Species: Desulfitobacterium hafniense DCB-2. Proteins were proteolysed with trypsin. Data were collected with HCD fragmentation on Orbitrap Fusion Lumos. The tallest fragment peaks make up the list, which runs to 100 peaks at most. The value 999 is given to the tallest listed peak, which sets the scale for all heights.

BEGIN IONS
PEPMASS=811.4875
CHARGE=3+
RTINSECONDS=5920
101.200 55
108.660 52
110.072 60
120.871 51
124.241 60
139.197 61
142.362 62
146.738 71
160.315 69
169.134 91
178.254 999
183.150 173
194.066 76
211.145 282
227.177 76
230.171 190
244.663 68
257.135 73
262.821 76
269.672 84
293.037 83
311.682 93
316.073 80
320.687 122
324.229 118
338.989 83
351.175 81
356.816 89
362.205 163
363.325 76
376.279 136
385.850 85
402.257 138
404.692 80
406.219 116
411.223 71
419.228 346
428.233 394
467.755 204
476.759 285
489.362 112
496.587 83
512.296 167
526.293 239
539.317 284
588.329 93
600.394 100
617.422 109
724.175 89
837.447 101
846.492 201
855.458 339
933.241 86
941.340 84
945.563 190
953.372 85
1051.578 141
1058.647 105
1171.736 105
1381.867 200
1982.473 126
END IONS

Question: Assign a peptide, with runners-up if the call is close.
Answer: (tmt)-TAHTTNPVPLILVNDQLK(tmt)
How sure: 0.99
Other possibilities: -

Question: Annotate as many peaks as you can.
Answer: 110.072 imm H, 183.150 int PL-CO, 211.145 int PL, 227.177 int LI, 230.171 tag ion, 311.682 b4-H2O^2+, 320.687 b4^2+, 324.229 int PLI, 362.205 b5-H2O^2+, 376.279 y1, 402.257 b2, 419.228 b6-H2O^2+, 428.233 b6^2+, 467.755 b7-H2O^2+, 476.759 b7^2+, 489.362 y2, 526.293 b8^2+, 539.317 b3, 600.394 y3-NH3, 617.422 y3, 837.447 b6-H2O, 846.492 y5, 855.458 b6, 945.563 y6, 1051.578 b8, 1058.647 y7, 1171.736 y8, 1381.867 y10